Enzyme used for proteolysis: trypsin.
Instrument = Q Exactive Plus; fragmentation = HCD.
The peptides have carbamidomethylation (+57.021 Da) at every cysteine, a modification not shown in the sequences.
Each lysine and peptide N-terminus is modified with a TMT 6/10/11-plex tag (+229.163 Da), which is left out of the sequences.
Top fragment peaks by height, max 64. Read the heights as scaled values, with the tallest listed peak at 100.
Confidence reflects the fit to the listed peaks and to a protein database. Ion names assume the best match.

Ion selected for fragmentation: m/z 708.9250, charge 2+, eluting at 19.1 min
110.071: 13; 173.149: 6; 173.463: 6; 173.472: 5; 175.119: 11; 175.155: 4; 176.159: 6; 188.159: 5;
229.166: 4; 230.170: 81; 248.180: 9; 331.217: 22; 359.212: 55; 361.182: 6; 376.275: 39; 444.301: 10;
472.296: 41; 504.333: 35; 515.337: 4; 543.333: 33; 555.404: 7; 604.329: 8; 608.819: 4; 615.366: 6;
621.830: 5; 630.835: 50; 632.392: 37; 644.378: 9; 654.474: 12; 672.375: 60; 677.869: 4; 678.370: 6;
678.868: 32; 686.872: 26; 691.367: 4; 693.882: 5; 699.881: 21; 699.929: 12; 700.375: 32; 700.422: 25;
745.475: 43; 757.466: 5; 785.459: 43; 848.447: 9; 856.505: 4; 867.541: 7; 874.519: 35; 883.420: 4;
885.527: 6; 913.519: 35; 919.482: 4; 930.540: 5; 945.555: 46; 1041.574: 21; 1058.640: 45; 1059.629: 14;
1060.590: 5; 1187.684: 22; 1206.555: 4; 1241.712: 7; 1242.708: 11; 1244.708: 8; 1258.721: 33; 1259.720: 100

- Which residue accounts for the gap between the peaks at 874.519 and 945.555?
  For a gap of 71.036, the match is alanine (A), with residue mass 71.037.

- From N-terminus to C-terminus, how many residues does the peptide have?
  8 residues long.

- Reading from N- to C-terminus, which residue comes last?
  K (lysine).

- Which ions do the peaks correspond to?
  y1 = 376.275 | y2 = 504.333 | y3 = 632.392 | y4 = 745.475 | y5 = 874.519 | y6 = 945.555 | y7 = 1058.640 | b1 = 359.212 | b2 = 472.296 | b3 = 543.333 | b4 = 672.375 | b5 = 785.459 | b6 = 913.519 | b7 = 1041.574 | y3-NH3 = 615.366 | y5-H2O = 856.505 | a1 = 331.217 | a2 = 444.301 | a3 = 515.337 | a4 = 644.378 | a5 = 757.466 | a6 = 885.527 | intact tag = 230.170

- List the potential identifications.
  ELAELQQK
P(correct): 99%

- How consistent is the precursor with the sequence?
  The calculated m/z is 708.9268, so the error is -2.5 ppm.

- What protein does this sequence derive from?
  Phosducin-like protein (CTHT_0014620, G0S1S3, Chaetomium thermophilum), residues 89 to 96.